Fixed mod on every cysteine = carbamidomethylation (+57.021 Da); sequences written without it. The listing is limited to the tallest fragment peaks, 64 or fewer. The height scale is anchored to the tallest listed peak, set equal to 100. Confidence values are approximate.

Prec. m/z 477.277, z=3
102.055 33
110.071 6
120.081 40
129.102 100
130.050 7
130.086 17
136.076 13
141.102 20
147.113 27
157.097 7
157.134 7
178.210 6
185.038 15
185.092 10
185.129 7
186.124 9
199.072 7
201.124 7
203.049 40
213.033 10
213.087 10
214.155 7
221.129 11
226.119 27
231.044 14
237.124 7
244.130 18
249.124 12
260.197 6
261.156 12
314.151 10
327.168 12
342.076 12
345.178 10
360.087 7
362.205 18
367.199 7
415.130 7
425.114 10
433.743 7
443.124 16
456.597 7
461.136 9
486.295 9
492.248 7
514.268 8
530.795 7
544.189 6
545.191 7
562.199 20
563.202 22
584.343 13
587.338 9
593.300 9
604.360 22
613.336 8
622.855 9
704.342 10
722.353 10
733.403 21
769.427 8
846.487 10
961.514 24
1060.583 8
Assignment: LNKIDLEN[Deamidated]TKIK
Match probability: 0.99
Close rivals: none in contention
Mods: deamidation on N8; Chemical formula: C63H112N16O21; Monoisotopic mass: 1428.8188 Da; Explained intensity: 32%; Backbone bonds with an ion: 6 of 11
Ion assignments: immonium E 102.055, y1-H2O 129.102, y1-NH3 130.086, y1 147.113, y2 260.197, y6++ 367.199, b5 584.343, y5-NH3 587.338, y5 604.360, y6 733.403, y7 846.487, y8 961.514

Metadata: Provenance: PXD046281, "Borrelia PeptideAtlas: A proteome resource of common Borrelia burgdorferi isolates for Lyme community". The biological material was derived from Borreliella burgdorferi. Sample details: run type: fraction series; strain: B31-5A4; extract: total proteome, high pH reversed-phase fractionation; fraction: fraction 6.